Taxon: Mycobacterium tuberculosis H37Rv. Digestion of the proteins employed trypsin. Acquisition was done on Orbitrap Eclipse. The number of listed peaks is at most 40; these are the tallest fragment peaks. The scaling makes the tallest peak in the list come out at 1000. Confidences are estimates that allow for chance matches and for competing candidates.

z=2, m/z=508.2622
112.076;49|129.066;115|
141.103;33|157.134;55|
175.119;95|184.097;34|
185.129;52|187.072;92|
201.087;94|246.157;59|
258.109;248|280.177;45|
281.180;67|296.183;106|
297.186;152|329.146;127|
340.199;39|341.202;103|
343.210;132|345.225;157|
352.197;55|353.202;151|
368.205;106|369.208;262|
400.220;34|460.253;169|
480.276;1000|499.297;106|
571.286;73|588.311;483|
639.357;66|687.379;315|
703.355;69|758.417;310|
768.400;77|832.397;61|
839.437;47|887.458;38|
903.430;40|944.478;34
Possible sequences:
#1 AGEAVQDVAR (99%)
Modified residues: none
Monoisotopic mass: 1014.5094 Da
Explained intensity: 45%
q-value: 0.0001
Protein's organism: Mycobacterium tuberculosis
Neutral mass: 1014.510 Da
Stretches of unproven order: none
Assigned peaks:
588.311 y5
687.379 y6
758.417 y7
258.109 b3
460.253 y4
345.225 y3
329.146 b4
129.066 b2
175.119 y1
201.087 int(EA)
187.072 int(GE)
571.286 y5-NH3
246.157 y2
887.458 y8
944.478 y9
Apparently also in the isolation window: IAEGM[Oxidation]GVPAR [z=2] - b2 185.129, y3 343.210, y5 499.297, y7 703.355, y8 832.397